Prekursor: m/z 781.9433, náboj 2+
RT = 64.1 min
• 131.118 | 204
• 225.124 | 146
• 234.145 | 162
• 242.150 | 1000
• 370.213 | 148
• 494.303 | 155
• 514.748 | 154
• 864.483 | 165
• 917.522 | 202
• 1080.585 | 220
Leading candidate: LQLQYTLQELVSK - 0.90
PTMs: none
Chemical formula: C71H119N17O22
Mass error: +0.3 ppm
Share of listed intensity explained: 68%
Bonds covered: 4 of 12
Protein match: Nesprin-2 (SYNE2, Q8WXH0)
Location: 3327-3339
Organism: Homo sapiens
Stretches of unproven order: L1-Q2, L3-Q4, T6-V11, S12-K13
Annotated peaks:
* 242.150 = b(2)
* 1080.585 = y(9)
* 917.522 = y(8)
* 234.145 = y(2)
* 225.124 = b(2)-NH3

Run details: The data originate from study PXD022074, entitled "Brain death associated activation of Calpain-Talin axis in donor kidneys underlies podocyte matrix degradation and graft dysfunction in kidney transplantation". Source organism: Homo sapiens. Sample conditions: run type: fraction series; material: kidney cortex biopsy, pooled; fraction: gel slice 01. Digestion: trypsin. What were the spectra measured on? Q Exactive HF.